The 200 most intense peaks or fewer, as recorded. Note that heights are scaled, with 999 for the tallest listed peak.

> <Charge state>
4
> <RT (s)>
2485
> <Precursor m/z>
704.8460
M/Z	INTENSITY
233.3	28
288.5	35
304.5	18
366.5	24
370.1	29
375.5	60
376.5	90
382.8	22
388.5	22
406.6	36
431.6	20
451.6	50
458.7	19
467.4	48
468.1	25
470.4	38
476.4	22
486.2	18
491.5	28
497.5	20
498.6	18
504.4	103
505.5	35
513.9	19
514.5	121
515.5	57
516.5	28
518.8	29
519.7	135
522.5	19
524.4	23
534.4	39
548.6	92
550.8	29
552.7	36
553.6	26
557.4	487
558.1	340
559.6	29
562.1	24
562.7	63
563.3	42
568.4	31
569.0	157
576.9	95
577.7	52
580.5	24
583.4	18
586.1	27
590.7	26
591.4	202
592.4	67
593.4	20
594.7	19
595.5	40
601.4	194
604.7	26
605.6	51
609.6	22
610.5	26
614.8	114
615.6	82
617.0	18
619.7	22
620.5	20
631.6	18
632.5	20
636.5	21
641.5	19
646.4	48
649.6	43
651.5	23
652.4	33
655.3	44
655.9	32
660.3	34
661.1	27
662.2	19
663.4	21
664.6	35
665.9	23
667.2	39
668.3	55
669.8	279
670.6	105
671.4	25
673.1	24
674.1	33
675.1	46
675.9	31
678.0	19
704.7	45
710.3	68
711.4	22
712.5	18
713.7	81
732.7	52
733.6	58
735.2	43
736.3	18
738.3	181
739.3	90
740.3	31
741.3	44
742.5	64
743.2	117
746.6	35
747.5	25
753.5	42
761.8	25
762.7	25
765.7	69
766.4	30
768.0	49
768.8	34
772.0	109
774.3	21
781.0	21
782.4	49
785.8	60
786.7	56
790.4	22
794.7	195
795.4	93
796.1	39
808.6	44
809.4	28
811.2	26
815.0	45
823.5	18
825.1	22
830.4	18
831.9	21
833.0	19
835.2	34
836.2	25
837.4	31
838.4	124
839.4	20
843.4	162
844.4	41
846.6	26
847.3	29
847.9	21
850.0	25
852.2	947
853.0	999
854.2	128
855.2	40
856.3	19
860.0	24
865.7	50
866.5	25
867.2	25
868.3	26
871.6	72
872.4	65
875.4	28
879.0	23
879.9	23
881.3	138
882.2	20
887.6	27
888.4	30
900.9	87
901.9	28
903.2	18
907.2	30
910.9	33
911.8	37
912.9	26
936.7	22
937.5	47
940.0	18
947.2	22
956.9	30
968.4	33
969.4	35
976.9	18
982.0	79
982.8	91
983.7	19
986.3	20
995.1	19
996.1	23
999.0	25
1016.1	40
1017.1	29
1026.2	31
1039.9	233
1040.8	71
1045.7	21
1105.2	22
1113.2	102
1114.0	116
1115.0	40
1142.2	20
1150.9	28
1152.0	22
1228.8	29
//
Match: (itraq8)-TQAK(itraq8)DGESYDPYDFSEAER, 90%
Mods: an iTRAQ 8-plex tag on the N-terminus and an iTRAQ 8-plex tag on K4
Formula: C108[13C]14H182N30[15N]2O44
Theoretical neutral mass: 2815.3398 Da
Explained intensity: 31%
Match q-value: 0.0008
Order taken from the database: T1-K4, G6-E7, E16-R19
Labelled peaks: 504.4: y4 | 505.5: y4 13C | 519.7: b4++ | 557.4: y9++ | 576.9: b5++ | 591.4: y5 | 592.4: y5 13C | 614.8: y10++ | 669.8: b7++ | 713.7: b8++ | 738.3: y6 | 739.3: y6 13C | 794.7: b9++ | 843.4: b10-H2O++ | 852.2: b10++ | 881.3: y15-H2O++ | 900.9: b11++ | 982.8: b12++ | 1039.9: b13++

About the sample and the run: Biological source: Rattus rattus. Recorded for this sample: material: INS-1E insulinoma cells; strain: INS-1E. Peptides were produced with trypsin as the protease. Setup: LTQ Orbitrap Velos, CID. Fragment m/z values are accurate only to about 0.5.